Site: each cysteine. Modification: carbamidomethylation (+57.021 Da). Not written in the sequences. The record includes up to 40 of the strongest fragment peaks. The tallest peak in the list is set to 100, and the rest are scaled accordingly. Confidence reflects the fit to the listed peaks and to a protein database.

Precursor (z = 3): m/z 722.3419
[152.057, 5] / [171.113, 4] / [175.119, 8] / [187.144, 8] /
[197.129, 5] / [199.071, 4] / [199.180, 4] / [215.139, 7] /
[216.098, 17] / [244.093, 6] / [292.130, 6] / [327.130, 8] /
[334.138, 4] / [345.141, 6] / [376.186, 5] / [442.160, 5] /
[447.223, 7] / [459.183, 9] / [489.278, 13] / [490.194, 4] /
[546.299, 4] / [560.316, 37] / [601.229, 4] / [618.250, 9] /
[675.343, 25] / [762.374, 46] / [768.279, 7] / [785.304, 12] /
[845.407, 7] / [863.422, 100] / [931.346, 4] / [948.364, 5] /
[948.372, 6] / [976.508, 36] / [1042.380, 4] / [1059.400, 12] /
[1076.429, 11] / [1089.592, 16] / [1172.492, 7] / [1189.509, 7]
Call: TNENPDNYQLITSDASNIR
Match confidence: 0.99
Formula: C89H141N27O36
Monoisotopic mass: 2164.0033 Da
Intensity explained: 91%
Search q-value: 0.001
Peptide ends: one end was not made by the enzyme
Residues the ladder does not order: T1-N2, P5-N7, S16-I18
Peak identities:
175.119	y1
187.144	int. IT-CO
197.129	int. IT-H2O
199.071	b2-NH3
215.139	int. IT
216.098	b2
244.093	int. NE
292.130	int. YQ
327.130	b3-H2O
345.141	b3
442.160	b4-NH3
459.183	b4
489.278	y4
490.194	int. PDNY
560.316	y5
618.250	int. PDNYQ
675.343	y6
762.374	y7
768.279	b7-NH3
785.304	b7
845.407	y8-H2O
863.422	y8
931.346	b8-NH3
948.372	b8
976.508	y9
1059.400	b9-NH3
1076.429	b9
1089.592	y10
1172.492	b10-NH3
1189.509	b10

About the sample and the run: Biological source: Mus musculus. The sample: strain: NOD; material: pancreatic islets. Digested with trypsin. These spectra were measured on timsTOF. Fragment peaks have been charge-reduced to 1+ wherever their charge could be determined.